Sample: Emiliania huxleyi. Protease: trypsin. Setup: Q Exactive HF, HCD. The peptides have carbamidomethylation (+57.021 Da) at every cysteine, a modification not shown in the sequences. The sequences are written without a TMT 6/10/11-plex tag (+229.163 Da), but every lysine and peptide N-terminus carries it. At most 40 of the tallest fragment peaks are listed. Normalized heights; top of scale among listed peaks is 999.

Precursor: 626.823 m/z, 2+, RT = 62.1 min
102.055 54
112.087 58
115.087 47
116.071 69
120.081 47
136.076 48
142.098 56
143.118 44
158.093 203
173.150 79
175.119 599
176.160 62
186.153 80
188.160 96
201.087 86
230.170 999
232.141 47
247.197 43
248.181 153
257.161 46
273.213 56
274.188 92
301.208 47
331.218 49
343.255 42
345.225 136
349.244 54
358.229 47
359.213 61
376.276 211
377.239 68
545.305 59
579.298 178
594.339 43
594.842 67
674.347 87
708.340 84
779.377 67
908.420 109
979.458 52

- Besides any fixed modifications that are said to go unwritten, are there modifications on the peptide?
  No, none.

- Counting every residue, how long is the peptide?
  A total of 9 residues.

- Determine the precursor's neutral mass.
  1251.631 Da. Working: subtract the proton mass 1.00728 from the m/z, then multiply by 2.

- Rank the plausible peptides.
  {"FSDEAEAVR": 0.99}

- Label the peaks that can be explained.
  imm(E) 102.055; imm(R-NH3) 112.087; imm(F) 120.081; y1-NH3+ 158.093; y1+ 175.119; int. EA 201.087; cleaved tag 230.170; y2-NH3+ 257.161; y2+ 274.188; y3+ 345.225; a1+ 349.244; b1+ 377.239; y5+ 545.305; b3+ 579.298; y6+ 674.347; b4+ 708.340; b5+ 779.377; b6+ 908.420; b7+ 979.458

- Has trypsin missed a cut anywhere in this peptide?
  There are none.

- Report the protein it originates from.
  Succinate-semialdehyde dehydrogenase (EHUX00137_LOCUS6383, A0A7S3RR03), residues 456 to 464 (other genes whose proteins hold it: 2).

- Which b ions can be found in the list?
  b1, b3, b4, b5, b6 and b7.